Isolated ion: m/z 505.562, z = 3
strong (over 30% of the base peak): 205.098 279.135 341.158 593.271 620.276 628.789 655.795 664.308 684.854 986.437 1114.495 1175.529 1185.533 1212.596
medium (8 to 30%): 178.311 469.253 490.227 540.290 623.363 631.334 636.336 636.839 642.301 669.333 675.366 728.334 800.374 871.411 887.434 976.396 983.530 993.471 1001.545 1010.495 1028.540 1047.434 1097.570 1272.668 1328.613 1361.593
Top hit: HEGKAEMADQAAAW
Confidence: confident
Other candidates: nothing close
PTMs: none
Molecular formula: C64H95N19O22S
Backbone bonds with an ion: 12 of 13
Species: Homo sapiens
Order not fixed by the main ion series: E2-G3
Explained peaks: 205.10 y1, 976.40 z9, 1047.43 z10, 1175.53 z11, 1361.59 z13, 620.28 b12 2+, 655.80 b13 2+, 341.16 c3, 469.25 c4, 540.29 c5, 669.33 c6, 800.37 c7, 871.41 c8, 986.44 c9, 1114.50 c10, 1185.53 c11, 593.27 c11 2+, 628.79 c12 2+, 664.31 c13 2+

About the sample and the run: Organism of origin: Homo sapiens. Sample conditions: method: Orbitrap Fusion Lumos, chymotrypsin digest, EThcD. Proteins were digested with chymotrypsin. For these spectra the fragmentation method was EThcD.